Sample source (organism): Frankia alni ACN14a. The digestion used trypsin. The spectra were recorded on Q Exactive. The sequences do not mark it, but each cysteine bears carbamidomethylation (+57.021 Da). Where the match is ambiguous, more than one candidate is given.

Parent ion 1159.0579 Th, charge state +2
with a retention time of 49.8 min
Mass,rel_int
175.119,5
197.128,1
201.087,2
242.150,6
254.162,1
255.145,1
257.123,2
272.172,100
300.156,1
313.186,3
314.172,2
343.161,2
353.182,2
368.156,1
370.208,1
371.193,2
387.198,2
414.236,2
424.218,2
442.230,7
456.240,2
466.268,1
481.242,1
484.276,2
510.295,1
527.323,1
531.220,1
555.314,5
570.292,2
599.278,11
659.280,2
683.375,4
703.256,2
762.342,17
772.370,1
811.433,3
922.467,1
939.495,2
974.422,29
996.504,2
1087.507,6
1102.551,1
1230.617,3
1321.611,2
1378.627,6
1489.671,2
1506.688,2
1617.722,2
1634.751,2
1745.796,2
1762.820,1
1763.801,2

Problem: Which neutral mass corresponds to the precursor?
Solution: M = (m/z − 1.00728) × 2 = 2316.101 Da.

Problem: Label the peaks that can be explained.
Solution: 175.12 y1, 272.17 y2, 387.20 y3, 599.28 y5, 762.34 y6, 974.42 y8, 1087.51 y9, 1321.61 y11, 1378.63 y12, 1506.69 y13, 1634.75 y14, 242.15 b3, 313.19 b4, 442.23 b5, 555.31 b6, 683.38 b7, 811.43 b8, 939.50 b9, 996.50 b10, 1230.62 b12, 254.16 y2-18, 255.15 y2-17, 1489.67 y13-17, 1617.72 y14-17, 424.22 b5-18, 922.47 b9-17, 414.24 a5, 527.32 a6, 201.09 internal-AE, 257.12 internal-QQ, 300.16 internal-VAE, 314.17 internal-AEL, 353.18 internal-ELQ-18, 370.21 internal-LQQ, 371.19 internal-ELQ, 703.26 internal-PDYPDD

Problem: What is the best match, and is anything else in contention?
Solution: AAVAELQQQGYALPDYPDDPR [0.99]

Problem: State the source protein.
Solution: Isocitrate dehydrogenase [NADP] (icd, Q0RKL6), residues 95 to 115.

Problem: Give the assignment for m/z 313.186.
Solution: Peak m/z 313.186 -> b4: the first 4 residues (AAVA), charge 1+.